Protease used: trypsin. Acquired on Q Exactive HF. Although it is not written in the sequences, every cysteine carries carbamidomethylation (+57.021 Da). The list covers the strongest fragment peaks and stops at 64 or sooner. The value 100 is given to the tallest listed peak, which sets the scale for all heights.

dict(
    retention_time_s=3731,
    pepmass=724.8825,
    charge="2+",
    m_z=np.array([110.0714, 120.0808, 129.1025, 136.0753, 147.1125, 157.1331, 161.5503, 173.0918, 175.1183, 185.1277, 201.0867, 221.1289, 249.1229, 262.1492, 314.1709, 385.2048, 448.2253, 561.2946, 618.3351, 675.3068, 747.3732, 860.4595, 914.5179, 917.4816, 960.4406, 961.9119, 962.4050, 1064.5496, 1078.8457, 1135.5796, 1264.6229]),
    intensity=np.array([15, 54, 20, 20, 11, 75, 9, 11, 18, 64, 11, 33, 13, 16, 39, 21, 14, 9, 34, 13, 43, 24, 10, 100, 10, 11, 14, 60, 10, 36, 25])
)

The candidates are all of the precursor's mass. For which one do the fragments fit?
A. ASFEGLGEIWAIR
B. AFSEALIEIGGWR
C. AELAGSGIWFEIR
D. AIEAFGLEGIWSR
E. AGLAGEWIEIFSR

D
Looking at matched b and y ions, we get 1 for A, 1 for B, 6 for C, 13 for D and 2 for E.

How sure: 0.99
Peaks accounted for: y8 (917.4816) | a2 (157.1331) | b2 (185.1277) | y9 (1064.5496) | immonium F (120.0808) | y6 (747.3732) | b3 (314.1709) | y10 (1135.5796) | y5 (618.3351) | y11 (1264.6229) | y7 (860.4595) | b4 (385.2048) | y1 (175.1183) | y2 (262.1492) | y3 (448.2253) | internal EA (201.0867) | internal EA-CO (173.0918)